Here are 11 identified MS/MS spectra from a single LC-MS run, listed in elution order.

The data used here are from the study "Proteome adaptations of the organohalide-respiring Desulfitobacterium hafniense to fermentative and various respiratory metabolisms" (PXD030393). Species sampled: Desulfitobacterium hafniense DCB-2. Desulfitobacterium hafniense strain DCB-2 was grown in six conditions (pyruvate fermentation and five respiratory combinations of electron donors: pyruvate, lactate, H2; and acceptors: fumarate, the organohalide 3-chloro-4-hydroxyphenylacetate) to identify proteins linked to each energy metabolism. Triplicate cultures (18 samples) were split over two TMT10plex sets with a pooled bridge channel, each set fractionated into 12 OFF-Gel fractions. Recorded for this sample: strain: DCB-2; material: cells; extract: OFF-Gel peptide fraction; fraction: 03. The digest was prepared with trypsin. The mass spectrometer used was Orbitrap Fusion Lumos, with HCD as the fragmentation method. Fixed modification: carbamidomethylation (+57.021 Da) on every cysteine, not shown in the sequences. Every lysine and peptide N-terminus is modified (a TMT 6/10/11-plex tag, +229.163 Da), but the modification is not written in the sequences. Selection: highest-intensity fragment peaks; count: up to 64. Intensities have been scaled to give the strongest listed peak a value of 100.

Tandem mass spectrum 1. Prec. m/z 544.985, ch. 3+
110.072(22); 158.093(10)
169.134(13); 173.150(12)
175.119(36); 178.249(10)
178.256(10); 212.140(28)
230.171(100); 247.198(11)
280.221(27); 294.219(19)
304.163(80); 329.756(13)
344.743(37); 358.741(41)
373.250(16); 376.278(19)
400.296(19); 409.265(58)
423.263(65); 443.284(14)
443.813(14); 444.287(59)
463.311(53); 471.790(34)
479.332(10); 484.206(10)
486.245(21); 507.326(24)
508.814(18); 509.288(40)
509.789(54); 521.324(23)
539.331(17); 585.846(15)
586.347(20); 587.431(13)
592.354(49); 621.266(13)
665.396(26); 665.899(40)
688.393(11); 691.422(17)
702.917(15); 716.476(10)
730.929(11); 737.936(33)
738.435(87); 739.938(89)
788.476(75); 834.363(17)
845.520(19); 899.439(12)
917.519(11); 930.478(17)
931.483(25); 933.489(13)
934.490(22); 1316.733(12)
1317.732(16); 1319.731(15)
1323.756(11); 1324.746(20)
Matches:
1. KVISAQEDER, 90%
Mods: only the fixed ones
Chemical formula: C64[13C]8H123N17[15N]2O23
Matched intensity: 22%
Bond coverage: 6 of 9
Source protein: histidine kinase (Dhaf_1231, B8G173)
Protein positions: 271-280
Stretches of unproven order: V2-I3, Q6-D8
Fragment matches:
110.072(22) n/a; 158.093(10) y1-NH3
169.134(13) n/a; 173.150(12) n/a
175.119(36) y1; 178.249(10) n/a
178.256(10) n/a; 212.140(28) n/a
230.171(100) intact tag; 247.198(11) n/a
280.221(27) n/a; 294.219(19) b1++
304.163(80) y2; 329.756(13) n/a
344.743(37) n/a; 358.741(41) n/a
373.250(16) n/a; 376.278(19) n/a
400.296(19) b3++; 409.265(58) n/a
423.263(65) n/a; 443.284(14) n/a
443.813(14) b4++; 444.287(59) n/a
463.311(53) n/a; 471.790(34) n/a
479.332(10) b5++; 484.206(10) n/a
486.245(21) n/a; 507.326(24) n/a
508.814(18) n/a; 509.288(40) n/a
509.789(54) n/a; 521.324(23) n/a
539.331(17) n/a; 585.846(15) n/a
586.347(20) n/a; 587.431(13) b1
592.354(49) n/a; 621.266(13) n/a
665.396(26) b8++; 665.899(40) b8++ isotope
688.393(11) n/a; 691.422(17) n/a
702.917(15) n/a; 716.476(10) n/a
730.929(11) n/a; 737.936(33) n/a
738.435(87) n/a; 739.938(89) n/a
788.476(75) n/a; 834.363(17) y7
845.520(19) n/a; 899.439(12) n/a
917.519(11) n/a; 930.478(17) n/a
931.483(25) n/a; 933.489(13) n/a
934.490(22) n/a; 1316.733(12) n/a
1317.732(16) n/a; 1319.731(15) n/a
1323.756(11) n/a; 1324.746(20) n/a
Further peaks fit a co-eluting peptide: KEEPVESK (3+, m/z 545.00): y1 (376.28); y2 (463.31); y3 (592.35); y4 (691.42); b2 (716.48); y5 (788.48); b3 (845.52); y6 (917.52)

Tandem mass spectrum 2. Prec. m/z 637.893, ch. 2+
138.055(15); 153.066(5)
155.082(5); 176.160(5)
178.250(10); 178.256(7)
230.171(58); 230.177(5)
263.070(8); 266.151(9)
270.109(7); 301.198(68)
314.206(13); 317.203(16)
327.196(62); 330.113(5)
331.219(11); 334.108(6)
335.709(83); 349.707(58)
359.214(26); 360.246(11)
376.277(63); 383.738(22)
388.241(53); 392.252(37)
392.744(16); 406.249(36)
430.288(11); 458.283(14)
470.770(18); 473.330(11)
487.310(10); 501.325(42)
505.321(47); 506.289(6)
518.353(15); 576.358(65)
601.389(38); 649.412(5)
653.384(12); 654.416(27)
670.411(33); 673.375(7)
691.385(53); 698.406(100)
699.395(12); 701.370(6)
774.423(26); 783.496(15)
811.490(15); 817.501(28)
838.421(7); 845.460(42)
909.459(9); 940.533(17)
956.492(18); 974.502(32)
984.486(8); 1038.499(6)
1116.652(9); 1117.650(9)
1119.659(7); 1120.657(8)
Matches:
1. EVPASSVK, 90%
Mods: only the fixed ones
Chemical formula: C51[13C]8H101N11[15N]2O17
Matched intensity: 14%
Bond coverage: 4 of 7
Source protein: Copper-exporting P-type ATPase (Dhaf_3727, B8FRI3)
Protein positions: 474-481
Stretches of unproven order: P3-A4, S5-V7
Fragment matches:
138.055(15) n/a; 153.066(5) n/a
155.082(5) n/a; 176.160(5) n/a
178.250(10) n/a; 178.256(7) n/a
230.171(58) intact tag; 230.177(5) n/a
263.070(8) n/a; 266.151(9) n/a
270.109(7) n/a; 301.198(68) n/a
314.206(13) n/a; 317.203(16) n/a
327.196(62) n/a; 330.113(5) n/a
331.219(11) a1; 334.108(6) n/a
335.709(83) n/a; 349.707(58) n/a
359.214(26) b1; 360.246(11) n/a
376.277(63) y1; 383.738(22) n/a
388.241(53) n/a; 392.252(37) n/a
392.744(16) n/a; 406.249(36) n/a
430.288(11) a2; 458.283(14) b2
470.770(18) n/a; 473.330(11) n/a
487.310(10) n/a; 501.325(42) n/a
505.321(47) n/a; 506.289(6) n/a
518.353(15) n/a; 576.358(65) n/a
601.389(38) n/a; 649.412(5) y4
653.384(12) n/a; 654.416(27) n/a
670.411(33) n/a; 673.375(7) n/a
691.385(53) n/a; 698.406(100) n/a
699.395(12) n/a; 701.370(6) n/a
774.423(26) n/a; 783.496(15) n/a
811.490(15) n/a; 817.501(28) y6
838.421(7) n/a; 845.460(42) n/a
909.459(9) n/a; 940.533(17) n/a
956.492(18) n/a; 974.502(32) n/a
984.486(8) n/a; 1038.499(6) n/a
1116.652(9) n/a; 1117.650(9) n/a
1119.659(7) n/a; 1120.657(8) n/a

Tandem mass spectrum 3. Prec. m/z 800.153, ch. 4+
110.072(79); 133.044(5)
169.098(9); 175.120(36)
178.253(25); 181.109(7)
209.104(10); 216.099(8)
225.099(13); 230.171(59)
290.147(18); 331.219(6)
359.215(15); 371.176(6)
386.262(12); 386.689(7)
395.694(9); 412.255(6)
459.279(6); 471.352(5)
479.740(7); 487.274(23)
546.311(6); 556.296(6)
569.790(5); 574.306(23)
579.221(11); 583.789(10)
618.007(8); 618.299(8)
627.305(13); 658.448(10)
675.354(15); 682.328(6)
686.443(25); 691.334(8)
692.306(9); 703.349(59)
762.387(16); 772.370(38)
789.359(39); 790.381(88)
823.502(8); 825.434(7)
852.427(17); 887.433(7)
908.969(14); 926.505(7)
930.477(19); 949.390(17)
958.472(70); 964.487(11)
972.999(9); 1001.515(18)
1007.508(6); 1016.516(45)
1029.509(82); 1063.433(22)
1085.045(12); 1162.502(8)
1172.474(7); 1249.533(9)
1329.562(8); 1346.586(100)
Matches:
1. EQSESPAAHSQLKPSVNCPLCEDR, 99%
Mods: only the fixed ones
Chemical formula: C127[13C]8H219N37[15N]2O46S2
Matched intensity: 92%
Bond coverage: 22 of 23
Source protein: IstB domain protein ATP-binding protein (Dhaf_2785, B8FX90)
Protein positions: 21-44
Stretches of unproven order: C21-E22
Fragment matches:
110.072(79) imm. H; 133.044(5) imm. C(cam)
169.098(9) internal-PA; 175.120(36) y1
178.253(25) n/a; 181.109(7) internal-AH-CO
209.104(10) internal-AH; 216.099(8) internal-QS
225.099(13) internal-HS; 230.171(59) intact tag
290.147(18) y2; 331.219(6) a1
359.215(15) b1; 371.176(6) internal-CPL
386.262(12) n/a; 386.689(7) n/a
395.694(9) n/a; 412.255(6) n/a
459.279(6) a2; 471.352(5) internal-LK
479.740(7) n/a; 487.274(23) b2
546.311(6) a3; 556.296(6) b3-H2O
569.790(5) n/a; 574.306(23) b3
579.221(11) y4; 583.789(10) b9++
618.007(8) b13+++; 618.299(8) b10-H2O++
627.305(13) b10++; 658.448(10) n/a
675.354(15) a4; 682.328(6) b11-H2O++
686.443(25) internal-SQLK; 691.334(8) b11++
692.306(9) y5; 703.349(59) b4
762.387(16) a5; 772.370(38) b5-H2O
789.359(39) y6; 790.381(88) b5
823.502(8) n/a; 825.434(7) n/a
852.427(17) y12++; 887.433(7) b6
908.969(14) y13++; 926.505(7) b13++
930.477(19) a7; 949.390(17) y7
958.472(70) b7; 964.487(11) y14-NH3++
972.999(9) y14++; 1001.515(18) a8
1007.508(6) y15-H2O++; 1016.516(45) y15++
1029.509(82) b8; 1063.433(22) y8
1085.045(12) y16++; 1162.502(8) y9
1172.474(7) n/a; 1249.533(9) y10
1329.562(8) y11-NH3; 1346.586(100) y11

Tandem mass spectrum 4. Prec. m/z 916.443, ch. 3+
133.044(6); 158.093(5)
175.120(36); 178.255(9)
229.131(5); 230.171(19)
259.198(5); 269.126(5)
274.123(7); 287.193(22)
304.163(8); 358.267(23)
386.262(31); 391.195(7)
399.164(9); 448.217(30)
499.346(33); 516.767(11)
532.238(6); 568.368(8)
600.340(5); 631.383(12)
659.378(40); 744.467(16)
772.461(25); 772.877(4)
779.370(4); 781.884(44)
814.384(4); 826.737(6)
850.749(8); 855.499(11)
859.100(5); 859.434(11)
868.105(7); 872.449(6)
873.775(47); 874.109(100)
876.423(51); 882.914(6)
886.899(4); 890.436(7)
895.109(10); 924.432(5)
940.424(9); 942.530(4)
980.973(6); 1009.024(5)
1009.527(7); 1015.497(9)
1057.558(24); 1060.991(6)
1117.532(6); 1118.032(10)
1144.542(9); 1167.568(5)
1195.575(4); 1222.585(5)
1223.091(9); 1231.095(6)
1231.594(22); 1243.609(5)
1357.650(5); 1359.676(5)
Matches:
1. GVLCLM(+15.99)SDSTNVERPGFTM(+15.99)SER, 90%
Mods: oxidation on M6 and oxidation on M19
Chemical formula: C110[13C]4H188N31[15N]O40S3
Matched intensity: 47%
Bond coverage: 9 of 21
Source protein: Ribonuclease J (rnj, B8FQY7)
Protein positions: 186-207
Stretches of unproven order: M6-R14, P15-M19
Fragment matches:
133.044(6) imm. C(cam); 158.093(5) y1-NH3
175.120(36) y1; 178.255(9) n/a
229.131(5) n/a; 230.171(19) intact tag
259.198(5) a1; 269.126(5) n/a
274.123(7) n/a; 287.193(22) b1
304.163(8) y2; 358.267(23) a2
386.262(31) b2; 391.195(7) y3
399.164(9) n/a; 448.217(30) n/a
499.346(33) b3; 516.767(11) n/a
532.238(6) n/a; 568.368(8) n/a
600.340(5) n/a; 631.383(12) a4
659.378(40) b4; 744.467(16) a5
772.461(25) b5; 772.877(4) n/a
779.370(4) y7-CH4SO; 781.884(44) n/a
814.384(4) n/a; 826.737(6) n/a
850.749(8) n/a; 855.499(11) b6-CH4SO
859.100(5) n/a; 859.434(11) n/a
868.105(7) n/a; 872.449(6) n/a
873.775(47) n/a; 874.109(100) n/a
876.423(51) y8-CH4SO; 882.914(6) n/a
886.899(4) n/a; 890.436(7) n/a
895.109(10) precursor-CH4SO+++; 924.432(5) n/a
940.424(9) y8; 942.530(4) b7-CH4SO
980.973(6) n/a; 1009.024(5) n/a
1009.527(7) n/a; 1015.497(9) n/a
1057.558(24) b8-CH4SO; 1060.991(6) n/a
1117.532(6) n/a; 1118.032(10) n/a
1144.542(9) n/a; 1167.568(5) n/a
1195.575(4) n/a; 1222.585(5) b20++
1223.091(9) b20++ isotope; 1231.095(6) n/a
1231.594(22) n/a; 1243.609(5) n/a
1357.650(5) n/a; 1359.676(5) b11-CH4SO

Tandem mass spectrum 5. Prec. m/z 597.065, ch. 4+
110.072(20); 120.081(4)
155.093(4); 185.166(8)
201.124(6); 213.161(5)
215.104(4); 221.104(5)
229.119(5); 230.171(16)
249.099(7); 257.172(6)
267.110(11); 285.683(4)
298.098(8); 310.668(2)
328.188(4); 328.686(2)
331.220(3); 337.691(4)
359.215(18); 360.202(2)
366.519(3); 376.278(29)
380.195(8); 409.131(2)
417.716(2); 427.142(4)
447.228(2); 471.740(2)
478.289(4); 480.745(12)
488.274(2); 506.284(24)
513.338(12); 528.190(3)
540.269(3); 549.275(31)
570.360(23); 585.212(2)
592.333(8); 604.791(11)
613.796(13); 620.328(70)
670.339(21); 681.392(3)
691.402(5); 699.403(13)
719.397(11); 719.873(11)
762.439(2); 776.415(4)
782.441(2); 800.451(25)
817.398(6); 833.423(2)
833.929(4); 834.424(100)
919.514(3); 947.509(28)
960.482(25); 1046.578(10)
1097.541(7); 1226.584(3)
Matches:
1. EFNVDLVIEHCTEGHK, 99%
Mods: only the fixed ones
Chemical formula: C99[13C]8H167N25[15N]2O32S
Matched intensity: 96%
Bond coverage: 15 of 15
Source protein: Amidohydrolase (Dhaf_1389, B8G2C7)
Protein positions: 244-259
Stretches of unproven order: none
Fragment matches:
110.072(20) imm. H; 120.081(4) imm. F
155.093(4) n/a; 185.166(8) internal-LV-CO
201.124(6) internal-DL-CO; 213.161(5) internal-LV
215.104(4) internal-VD; 221.104(5) n/a
229.119(5) internal-DL; 230.171(16) intact tag
249.099(7) internal-EH-H2O; 257.172(6) y2++
267.110(11) internal-EH; 285.683(4) y3++
298.098(8) internal-HC; 310.668(2) n/a
328.188(4) internal-VDL; 328.686(2) n/a
331.220(3) a1; 337.691(4) n/a
359.215(18) b1; 360.202(2) n/a
366.519(3) y7+++; 376.278(29) y1
380.195(8) internal-IEH; 409.131(2) internal-EHC-H2O
417.716(2) n/a; 427.142(4) internal-EHC
447.228(2) y9+++; 471.740(2) y6-H2O++
478.289(4) a2; 480.745(12) y6++
488.274(2) b2-H2O; 506.284(24) b2
513.338(12) y2; 528.190(3) internal-EHCT
540.269(3) y7-H2O++; 549.275(31) y7++
570.360(23) y3; 585.212(2) n/a
592.333(8) a3; 604.791(11) y8-H2O++
613.796(13) y8++; 620.328(70) b3
670.339(21) y9++; 681.392(3) y4-H2O
691.402(5) a4; 699.403(13) y4
719.397(11) b4; 719.873(11) y10++
762.439(2) n/a; 776.415(4) y11++
782.441(2) y5-H2O; 800.451(25) y5
817.398(6) b5-NH3; 833.423(2) n/a
833.929(4) y12++; 834.424(100) b5
919.514(3) a6; 947.509(28) b6
960.482(25) y6; 1046.578(10) b7
1097.541(7) y7; 1226.584(3) y8

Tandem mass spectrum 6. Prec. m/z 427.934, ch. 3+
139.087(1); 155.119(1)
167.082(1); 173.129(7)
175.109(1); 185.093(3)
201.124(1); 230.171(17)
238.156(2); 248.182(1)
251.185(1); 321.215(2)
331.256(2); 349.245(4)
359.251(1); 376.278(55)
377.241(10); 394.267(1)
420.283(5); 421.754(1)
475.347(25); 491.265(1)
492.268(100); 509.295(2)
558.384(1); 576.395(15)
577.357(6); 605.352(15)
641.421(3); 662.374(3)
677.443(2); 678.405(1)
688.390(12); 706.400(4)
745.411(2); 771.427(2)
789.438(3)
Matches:
1. FDITTVK, 99%
Mods: only the fixed ones
Chemical formula: C54[13C]8H102N10[15N]2O16
Matched intensity: 89%
Bond coverage: 6 of 6
Source protein: Pyruvate:ferredoxin oxidoreductase (Dhaf_0054, B8FY18)
Protein positions: 793-799
Stretches of unproven order: none
Fragment matches:
139.087(1) n/a; 155.119(1) n/a
167.082(1) n/a; 173.129(7) internal-TV-CO
175.109(1) n/a; 185.093(3) n/a
201.124(1) internal-TV; 230.171(17) intact tag
238.156(2) n/a; 248.182(1) n/a
251.185(1) n/a; 321.215(2) n/a
331.256(2) n/a; 349.245(4) a1
359.251(1) y1-NH3; 376.278(55) y1
377.241(10) b1; 394.267(1) n/a
420.283(5) n/a; 421.754(1) n/a
475.347(25) y2; 491.265(1) n/a
492.268(100) b2; 509.295(2) n/a
558.384(1) y3-H2O; 576.395(15) y3
577.357(6) a3; 605.352(15) b3
641.421(3) n/a; 662.374(3) n/a
677.443(2) y4; 678.405(1) a4
688.390(12) b4-H2O; 706.400(4) b4
745.411(2) n/a; 771.427(2) n/a
789.438(3) b5-H2O

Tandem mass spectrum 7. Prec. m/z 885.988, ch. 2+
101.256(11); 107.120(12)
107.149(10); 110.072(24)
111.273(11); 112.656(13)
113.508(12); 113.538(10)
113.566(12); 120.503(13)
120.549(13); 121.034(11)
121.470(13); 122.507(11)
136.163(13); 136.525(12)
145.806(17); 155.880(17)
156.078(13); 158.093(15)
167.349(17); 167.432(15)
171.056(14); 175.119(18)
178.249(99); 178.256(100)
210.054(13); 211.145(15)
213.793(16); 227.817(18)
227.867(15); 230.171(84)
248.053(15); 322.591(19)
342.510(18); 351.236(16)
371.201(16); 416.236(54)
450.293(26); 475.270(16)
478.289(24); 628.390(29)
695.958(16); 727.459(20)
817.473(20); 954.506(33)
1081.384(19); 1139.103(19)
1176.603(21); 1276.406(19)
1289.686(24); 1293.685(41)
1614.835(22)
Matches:
1. TFPLEEETIHIGR, 90%
Mods: only the fixed ones
Chemical formula: C77[13C]4H128N19[15N]O24
Matched intensity: 28%
Bond coverage: 5 of 12
Source protein: FHA domain containing protein (Dhaf_3849, B8FS77)
Protein positions: 187-199
Stretches of unproven order: T1-F2, P3-E5, E6-T8, H10-G12
Fragment matches:
101.256(11) n/a; 107.120(12) n/a
107.149(10) n/a; 110.072(24) imm. H
111.273(11) n/a; 112.656(13) n/a
113.508(12) n/a; 113.538(10) n/a
113.566(12) n/a; 120.503(13) n/a
120.549(13) n/a; 121.034(11) n/a
121.470(13) n/a; 122.507(11) n/a
136.163(13) n/a; 136.525(12) n/a
145.806(17) n/a; 155.880(17) n/a
156.078(13) n/a; 158.093(15) y1-NH3
167.349(17) n/a; 167.432(15) n/a
171.056(14) n/a; 175.119(18) y1
178.249(99) n/a; 178.256(100) n/a
210.054(13) n/a; 211.145(15) n/a
213.793(16) n/a; 227.817(18) n/a
227.867(15) n/a; 230.171(84) intact tag
248.053(15) n/a; 322.591(19) n/a
342.510(18) n/a; 351.236(16) n/a
371.201(16) n/a; 416.236(54) n/a
450.293(26) a2; 475.270(16) n/a
478.289(24) b2; 628.390(29) n/a
695.958(16) n/a; 727.459(20) n/a
817.473(20) b5; 954.506(33) y8
1081.384(19) n/a; 1139.103(19) n/a
1176.603(21) b8; 1276.406(19) n/a
1289.686(24) b9; 1293.685(41) y11
1614.835(22) n/a

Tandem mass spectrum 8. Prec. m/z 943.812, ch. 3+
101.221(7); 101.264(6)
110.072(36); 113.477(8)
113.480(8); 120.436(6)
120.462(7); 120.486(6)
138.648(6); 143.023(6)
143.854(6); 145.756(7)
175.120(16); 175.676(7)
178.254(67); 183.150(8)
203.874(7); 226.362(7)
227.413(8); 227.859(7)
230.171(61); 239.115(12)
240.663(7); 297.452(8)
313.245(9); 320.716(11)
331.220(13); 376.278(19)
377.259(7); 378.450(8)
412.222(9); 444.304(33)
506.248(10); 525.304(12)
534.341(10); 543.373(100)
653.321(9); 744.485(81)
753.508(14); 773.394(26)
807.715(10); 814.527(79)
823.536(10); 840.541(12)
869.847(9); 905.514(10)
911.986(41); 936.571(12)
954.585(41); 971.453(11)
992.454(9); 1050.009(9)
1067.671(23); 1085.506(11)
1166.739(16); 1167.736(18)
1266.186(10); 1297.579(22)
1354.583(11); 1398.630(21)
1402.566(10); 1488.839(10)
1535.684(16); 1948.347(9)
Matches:
1. TLVPLSNIVHTM(+15.99)ENM(+15.99)DAGNLNER, 90%
Mods: oxidation on M12 and oxidation on M15
Chemical formula: C115[13C]4H198N33[15N]O41S2
Matched intensity: 41%
Bond coverage: 10 of 22
Source protein: histidine kinase (Dhaf_1006, B8FYH9)
Protein positions: 223-245
Stretches of unproven order: P4-L5, H10-D16, A17-E22
Fragment matches:
101.221(7) n/a; 101.264(6) n/a
110.072(36) imm. H; 113.477(8) n/a
113.480(8) n/a; 120.436(6) n/a
120.462(7) n/a; 120.486(6) n/a
138.648(6) n/a; 143.023(6) n/a
143.854(6) n/a; 145.756(7) n/a
175.120(16) y1; 175.676(7) n/a
178.254(67) n/a; 183.150(8) n/a
203.874(7) n/a; 226.362(7) n/a
227.413(8) n/a; 227.859(7) n/a
230.171(61) intact tag; 239.115(12) n/a
240.663(7) n/a; 297.452(8) n/a
313.245(9) n/a; 320.716(11) n/a
331.220(13) b1; 376.278(19) n/a
377.259(7) n/a; 378.450(8) n/a
412.222(9) internal-PLSN; 444.304(33) b2
506.248(10) n/a; 525.304(12) internal-PLSNI
534.341(10) n/a; 543.373(100) b3
653.321(9) n/a; 744.485(81) n/a
753.508(14) b5; 773.394(26) y7
807.715(10) n/a; 814.527(79) n/a
823.536(10) n/a; 840.541(12) b6
869.847(9) n/a; 905.514(10) n/a
911.986(41) n/a; 936.571(12) b7-H2O
954.585(41) b7; 971.453(11) y9-CH4SO
992.454(9) n/a; 1050.009(9) n/a
1067.671(23) b8; 1085.506(11) y10-CH4SO
1166.739(16) b9; 1167.736(18) b9 isotope
1266.186(10) n/a; 1297.579(22) n/a
1354.583(11) n/a; 1398.630(21) n/a
1402.566(10) n/a; 1488.839(10) n/a
1535.684(16) n/a; 1948.347(9) n/a

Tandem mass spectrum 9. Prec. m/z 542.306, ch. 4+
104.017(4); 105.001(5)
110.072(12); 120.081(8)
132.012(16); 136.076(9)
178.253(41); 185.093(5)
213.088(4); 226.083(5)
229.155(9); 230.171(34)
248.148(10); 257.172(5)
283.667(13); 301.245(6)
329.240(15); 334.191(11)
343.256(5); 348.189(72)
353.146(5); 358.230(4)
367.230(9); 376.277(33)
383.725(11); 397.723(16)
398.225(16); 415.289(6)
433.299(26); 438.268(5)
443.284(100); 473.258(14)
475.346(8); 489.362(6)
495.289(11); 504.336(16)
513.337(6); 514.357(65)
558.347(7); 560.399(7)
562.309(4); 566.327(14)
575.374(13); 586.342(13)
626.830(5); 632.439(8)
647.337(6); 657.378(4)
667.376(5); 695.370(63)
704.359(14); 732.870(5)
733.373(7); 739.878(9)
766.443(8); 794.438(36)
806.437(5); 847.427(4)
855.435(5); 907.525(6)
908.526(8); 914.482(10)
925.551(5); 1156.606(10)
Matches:
1. ENLAQEIEHNALAAGK, 99%
Mods: only the fixed ones
Chemical formula: C88[13C]8H158N24[15N]2O30
Matched intensity: 24%
Bond coverage: 12 of 15
Source protein: AMMECR1 domain protein (Dhaf_2680, B8FW94)
Protein positions: 311-326
Stretches of unproven order: E1-N2, Q5-E6, I7-E8
Fragment matches:
104.017(4) n/a; 105.001(5) n/a
110.072(12) imm. H; 120.081(8) n/a
132.012(16) n/a; 136.076(9) n/a
178.253(41) n/a; 185.093(5) n/a
213.088(4) n/a; 226.083(5) n/a
229.155(9) n/a; 230.171(34) intact tag
248.148(10) n/a; 257.172(5) n/a
283.667(13) n/a; 301.245(6) n/a
329.240(15) n/a; 334.191(11) n/a
343.256(5) n/a; 348.189(72) n/a
353.146(5) n/a; 358.230(4) n/a
367.230(9) n/a; 376.277(33) y1
383.725(11) n/a; 397.723(16) n/a
398.225(16) n/a; 415.289(6) y2-H2O
433.299(26) y2; 438.268(5) n/a
443.284(100) n/a; 473.258(14) b2
475.346(8) n/a; 489.362(6) n/a
495.289(11) n/a; 504.336(16) y3
513.337(6) n/a; 514.357(65) n/a
558.347(7) a3; 560.399(7) n/a
562.309(4) n/a; 566.327(14) n/a
575.374(13) y4; 586.342(13) b3
626.830(5) n/a; 632.439(8) n/a
647.337(6) b9++; 657.378(4) b4
667.376(5) n/a; 695.370(63) n/a
704.359(14) b10++; 732.870(5) n/a
733.373(7) n/a; 739.878(9) b11++
766.443(8) n/a; 794.438(36) n/a
806.437(5) n/a; 847.427(4) n/a
855.435(5) n/a; 907.525(6) n/a
908.526(8) n/a; 914.482(10) b6
925.551(5) n/a; 1156.606(10) b8

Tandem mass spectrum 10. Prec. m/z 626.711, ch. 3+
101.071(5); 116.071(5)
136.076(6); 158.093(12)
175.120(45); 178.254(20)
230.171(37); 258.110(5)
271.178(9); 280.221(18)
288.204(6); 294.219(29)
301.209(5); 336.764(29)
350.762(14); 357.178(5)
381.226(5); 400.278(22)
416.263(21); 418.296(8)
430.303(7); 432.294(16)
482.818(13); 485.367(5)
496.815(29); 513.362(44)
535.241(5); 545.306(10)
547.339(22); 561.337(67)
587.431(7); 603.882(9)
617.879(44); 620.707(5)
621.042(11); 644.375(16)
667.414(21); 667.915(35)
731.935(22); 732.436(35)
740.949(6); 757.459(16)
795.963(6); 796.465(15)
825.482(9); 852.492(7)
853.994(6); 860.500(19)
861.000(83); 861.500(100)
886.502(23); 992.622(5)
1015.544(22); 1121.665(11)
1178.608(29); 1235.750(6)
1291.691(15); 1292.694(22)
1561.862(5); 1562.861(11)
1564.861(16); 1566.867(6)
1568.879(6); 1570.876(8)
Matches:
1. KIYEEIVEQIR, 99%
Mods: only the fixed ones
Chemical formula: C80[13C]8H146N18[15N]2O24
Matched intensity: 53%
Bond coverage: 10 of 10
Source protein: GntR domain protein (Dhaf_3404, B8FPJ0)
Protein positions: 10-20
Stretches of unproven order: none
Fragment matches:
101.071(5) imm. Q; 116.071(5) n/a
136.076(6) imm. Y; 158.093(12) y1-NH3
175.120(45) y1; 178.254(20) n/a
230.171(37) intact tag; 258.110(5) internal-EQ
271.178(9) y2-NH3; 280.221(18) n/a
288.204(6) y2; 294.219(29) b1++
301.209(5) n/a; 336.764(29) n/a
350.762(14) b2++; 357.178(5) internal-VEQ
381.226(5) n/a; 400.278(22) n/a
416.263(21) y3; 418.296(8) n/a
430.303(7) n/a; 432.294(16) b3++
482.818(13) n/a; 485.367(5) n/a
496.815(29) b4++; 513.362(44) n/a
535.241(5) internal-IYEE; 545.306(10) y4
547.339(22) n/a; 561.337(67) b5++
587.431(7) b1; 603.882(9) n/a
617.879(44) b6++; 620.707(5) precursor-H2O+++
621.042(11) n/a; 644.375(16) y5
667.414(21) b7++; 667.915(35) n/a
731.935(22) b8++; 732.436(35) b8++ isotope
740.949(6) n/a; 757.459(16) y6
795.963(6) b9++; 796.465(15) n/a
825.482(9) n/a; 852.492(7) n/a
853.994(6) n/a; 860.500(19) n/a
861.000(83) n/a; 861.500(100) n/a
886.502(23) y7; 992.622(5) b4
1015.544(22) y8; 1121.665(11) b5
1178.608(29) y9; 1235.750(6) n/a
1291.691(15) y10; 1292.694(22) y10 isotope
1561.862(5) n/a; 1562.861(11) n/a
1564.861(16) n/a; 1566.867(6) n/a
1568.879(6) n/a; 1570.876(8) n/a

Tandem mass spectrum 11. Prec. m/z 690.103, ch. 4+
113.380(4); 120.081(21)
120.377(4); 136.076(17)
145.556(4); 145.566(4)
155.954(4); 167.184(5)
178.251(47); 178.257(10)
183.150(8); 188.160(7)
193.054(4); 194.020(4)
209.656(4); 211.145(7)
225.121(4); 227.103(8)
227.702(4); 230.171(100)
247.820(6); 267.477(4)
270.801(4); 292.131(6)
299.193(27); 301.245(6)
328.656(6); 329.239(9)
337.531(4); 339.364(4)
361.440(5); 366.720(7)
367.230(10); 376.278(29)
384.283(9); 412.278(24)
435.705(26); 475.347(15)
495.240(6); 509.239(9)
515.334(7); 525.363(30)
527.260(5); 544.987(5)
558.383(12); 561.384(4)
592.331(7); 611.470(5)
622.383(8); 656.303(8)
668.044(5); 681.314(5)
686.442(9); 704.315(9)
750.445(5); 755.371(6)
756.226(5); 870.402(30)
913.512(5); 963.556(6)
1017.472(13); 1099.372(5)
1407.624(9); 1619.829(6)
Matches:
1. HCEVDFFGGEPLLNYQM(+15.99)VK, 99%
Mods: oxidation on M17
Chemical formula: C119[13C]8H191N27[15N]2O35S2
Matched intensity: 51%
Bond coverage: 12 of 18
Source protein: Radical SAM domain protein (Dhaf_4919, B8G0H7)
Protein positions: 163-181
Stretches of unproven order: F7-E10, P11-N14
Fragment matches:
113.380(4) n/a; 120.081(21) imm. F
120.377(4) n/a; 136.076(17) imm. Y
145.556(4) n/a; 145.566(4) n/a
155.954(4) n/a; 167.184(5) n/a
178.251(47) n/a; 178.257(10) n/a
183.150(8) n/a; 188.160(7) n/a
193.054(4) n/a; 194.020(4) n/a
209.656(4) n/a; 211.145(7) n/a
225.121(4) n/a; 227.103(8) n/a
227.702(4) n/a; 230.171(100) intact tag
247.820(6) n/a; 267.477(4) n/a
270.801(4) n/a; 292.131(6) n/a
299.193(27) n/a; 301.245(6) n/a
328.656(6) b3++; 329.239(9) n/a
337.531(4) n/a; 339.364(4) n/a
361.440(5) n/a; 366.720(7) n/a
367.230(10) b1; 376.278(29) y1
384.283(9) n/a; 412.278(24) n/a
435.705(26) b5++; 475.347(15) y2
495.240(6) n/a; 509.239(9) b6++
515.334(7) n/a; 525.363(30) n/a
527.260(5) b2; 544.987(5) n/a
558.383(12) y3-CH4SO; 561.384(4) n/a
592.331(7) n/a; 611.470(5) n/a
622.383(8) y3; 656.303(8) b3
668.044(5) n/a; 681.314(5) n/a
686.442(9) y4-CH4SO; 704.315(9) b10++
750.445(5) y4; 755.371(6) b4
756.226(5) n/a; 870.402(30) b5
913.512(5) y5; 963.556(6) y6-CH4SO
1017.472(13) b6; 1099.372(5) n/a
1407.624(9) b10; 1619.829(6) n/a